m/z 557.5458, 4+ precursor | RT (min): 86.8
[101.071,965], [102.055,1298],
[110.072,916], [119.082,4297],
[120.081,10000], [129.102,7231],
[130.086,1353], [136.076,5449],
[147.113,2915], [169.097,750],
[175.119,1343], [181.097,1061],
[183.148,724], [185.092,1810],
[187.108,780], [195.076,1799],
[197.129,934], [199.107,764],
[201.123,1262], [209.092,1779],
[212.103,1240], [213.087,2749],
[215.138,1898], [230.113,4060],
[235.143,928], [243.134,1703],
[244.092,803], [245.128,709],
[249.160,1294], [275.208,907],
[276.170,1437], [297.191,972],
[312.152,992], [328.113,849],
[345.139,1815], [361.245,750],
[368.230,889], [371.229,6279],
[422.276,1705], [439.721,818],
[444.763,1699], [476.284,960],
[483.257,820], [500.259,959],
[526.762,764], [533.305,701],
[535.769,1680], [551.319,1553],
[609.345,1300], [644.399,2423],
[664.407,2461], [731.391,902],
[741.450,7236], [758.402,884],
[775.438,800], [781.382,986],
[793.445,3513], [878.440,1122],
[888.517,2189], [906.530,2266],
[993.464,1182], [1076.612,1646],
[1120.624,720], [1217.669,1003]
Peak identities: y1 = 147.113, y2 = 275.208, y3 = 422.276, y4 = 551.319, y5 = 664.407, y6 = 793.445, y7 = 906.530, y9 = 1120.624, y10 = 1217.669, y10 2+ = 609.345, y13 2+ = 758.402, b2 = 230.113, b3 = 345.139, y1-H2O = 129.102, y1-NH3 = 130.086, y4-H2O = 533.305, y6-H2O = 775.438, y7-H2O = 888.517, y7-H2O 2+ = 444.763, b2-H2O = 212.103, b2-NH3 = 213.087, b3-NH3 = 328.113, b10-NH3 = 993.464, int(PAK) = 297.191, int(PAKA) = 368.230, Q immonium = 101.071, E immonium = 102.055, F immonium = 120.081
Proposed sequence: TQDPAKAPNSPDVLEIEFKK 99%
Monoisotopic mass: 2226.1532 Da | Mass error: +0.4 ppm | Matched intensity: 49% | Backbone bonds with an ion: 12 of 19 | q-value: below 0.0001 | Protein match: Argininosuccinate synthase (Ass1, P16460) | Protein positions: 210-229 | Neutral mass: 2226.154 Da | Order not shown by the fragments: T1-Q2, P4-A7, P8-S10, D12-V13

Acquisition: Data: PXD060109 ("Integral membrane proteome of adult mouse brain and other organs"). The biological material was derived from Mus musculus. The sample: genotype: wild type; material: bladder; extract: integral membrane fraction (carbonate-extracted); time: adult. Enzyme: trypsin.